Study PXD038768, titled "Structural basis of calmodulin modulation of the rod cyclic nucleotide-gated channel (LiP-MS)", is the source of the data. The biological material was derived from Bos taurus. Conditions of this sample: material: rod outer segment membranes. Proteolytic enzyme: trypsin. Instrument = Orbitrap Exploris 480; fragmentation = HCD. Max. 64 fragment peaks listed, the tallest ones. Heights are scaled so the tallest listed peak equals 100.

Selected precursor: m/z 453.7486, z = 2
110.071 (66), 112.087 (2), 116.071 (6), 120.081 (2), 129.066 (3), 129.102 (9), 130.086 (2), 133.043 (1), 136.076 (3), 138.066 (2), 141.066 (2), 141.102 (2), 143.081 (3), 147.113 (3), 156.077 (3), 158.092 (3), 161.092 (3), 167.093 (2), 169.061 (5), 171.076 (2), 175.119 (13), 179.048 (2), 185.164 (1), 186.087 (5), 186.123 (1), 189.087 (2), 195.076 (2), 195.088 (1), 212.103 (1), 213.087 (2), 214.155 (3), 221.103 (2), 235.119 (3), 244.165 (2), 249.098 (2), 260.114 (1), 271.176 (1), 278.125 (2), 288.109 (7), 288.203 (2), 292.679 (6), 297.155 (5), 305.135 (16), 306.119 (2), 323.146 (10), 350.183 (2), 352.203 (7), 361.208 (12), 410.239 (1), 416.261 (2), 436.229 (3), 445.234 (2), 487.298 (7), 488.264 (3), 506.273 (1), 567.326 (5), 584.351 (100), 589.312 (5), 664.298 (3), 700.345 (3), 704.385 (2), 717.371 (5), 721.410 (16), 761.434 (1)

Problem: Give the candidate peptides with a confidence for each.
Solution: GQHPAQLR, 99%

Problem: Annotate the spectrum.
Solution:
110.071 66 Imm-H
112.087 2 Imm-R-NH3
116.071 6 unknown
120.081 2 unknown
129.066 3 unknown
129.102 9 unknown
130.086 2 unknown
133.043 1 unknown
136.076 3 unknown
138.066 2 unknown
141.066 2 unknown
141.102 2 unknown
143.081 3 unknown
147.113 3 unknown
156.077 3 unknown
158.092 3 a2
161.092 3 unknown
167.093 2 unknown
169.061 5 b2-NH3
171.076 2 unknown
175.119 13 y1
179.048 2 unknown
185.164 1 unknown
186.087 5 b2
186.123 1 unknown
189.087 2 unknown
195.076 2 unknown
195.088 1 unknown
212.103 1 unknown
213.087 2 unknown
214.155 3 unknown
221.103 2 unknown
235.119 3 internal-HP
244.165 2 unknown
249.098 2 unknown
260.114 1 unknown
271.176 1 y2-NH3
278.125 2 unknown
288.109 7 unknown
288.203 2 y2
292.679 6 y5^2
297.155 5 internal-PAQ
305.135 16 b3-H2O
306.119 2 b3-NH3
323.146 10 b3
350.183 2 unknown
352.203 7 unknown
361.208 12 y6^2
410.239 1 internal-PAQL
416.261 2 y3
436.229 3 unknown
445.234 2 prec-NH3^2
487.298 7 y4
488.264 3 unknown
506.273 1 unknown
567.326 5 y5-NH3
584.351 100 y5
589.312 5 unknown
664.298 3 unknown
700.345 3 unknown
704.385 2 y6-NH3
717.371 5 unknown
721.410 16 y6
761.434 1 unknown